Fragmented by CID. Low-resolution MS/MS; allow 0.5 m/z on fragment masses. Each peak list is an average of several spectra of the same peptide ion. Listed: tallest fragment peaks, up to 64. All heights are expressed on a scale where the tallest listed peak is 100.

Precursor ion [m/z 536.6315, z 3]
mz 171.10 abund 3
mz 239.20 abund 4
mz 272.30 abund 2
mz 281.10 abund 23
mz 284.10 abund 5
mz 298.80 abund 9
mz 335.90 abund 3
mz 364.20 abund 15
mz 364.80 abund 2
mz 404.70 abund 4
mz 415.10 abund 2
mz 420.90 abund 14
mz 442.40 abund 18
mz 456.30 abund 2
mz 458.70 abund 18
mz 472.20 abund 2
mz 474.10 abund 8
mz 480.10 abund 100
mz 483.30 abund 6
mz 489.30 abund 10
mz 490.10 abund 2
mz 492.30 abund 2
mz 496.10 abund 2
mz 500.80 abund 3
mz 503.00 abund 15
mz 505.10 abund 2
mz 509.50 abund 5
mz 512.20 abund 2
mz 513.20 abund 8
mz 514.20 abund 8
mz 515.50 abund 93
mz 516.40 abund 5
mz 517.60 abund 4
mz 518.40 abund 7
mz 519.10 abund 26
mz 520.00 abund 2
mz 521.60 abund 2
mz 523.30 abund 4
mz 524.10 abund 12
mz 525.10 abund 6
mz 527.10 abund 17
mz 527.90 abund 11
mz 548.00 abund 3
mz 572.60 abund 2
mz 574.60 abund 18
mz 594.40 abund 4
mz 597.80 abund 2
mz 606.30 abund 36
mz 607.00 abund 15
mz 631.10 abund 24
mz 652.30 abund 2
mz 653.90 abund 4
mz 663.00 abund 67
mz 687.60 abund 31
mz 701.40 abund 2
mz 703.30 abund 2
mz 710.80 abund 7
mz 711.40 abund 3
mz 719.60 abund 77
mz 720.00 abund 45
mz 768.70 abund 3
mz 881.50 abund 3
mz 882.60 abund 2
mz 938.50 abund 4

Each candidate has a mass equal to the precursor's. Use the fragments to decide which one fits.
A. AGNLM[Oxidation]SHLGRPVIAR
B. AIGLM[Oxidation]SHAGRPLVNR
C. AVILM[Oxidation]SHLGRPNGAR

Answer: C (AVILM[Oxidation]SHLGRPNGAR). A count of matched b and y ions gives 9 for A, 2 for B and 15 for C.

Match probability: 0.99
Explained peaks: 171.10 = b2, 281.10 = y8^3, 284.10 = b3, 364.20 = y7^2, 420.90 = y8^2, 442.40 = y12^3, 480.10 = y13^3, 489.30 = y9^2, 514.20 = y5, 548.00 = b10^2, 606.30 = y11^2, 631.10 = b6, 663.00 = y12^2, 719.60 = y13^2, 881.50 = b8, 882.60 = b8 M+1, 938.50 = b9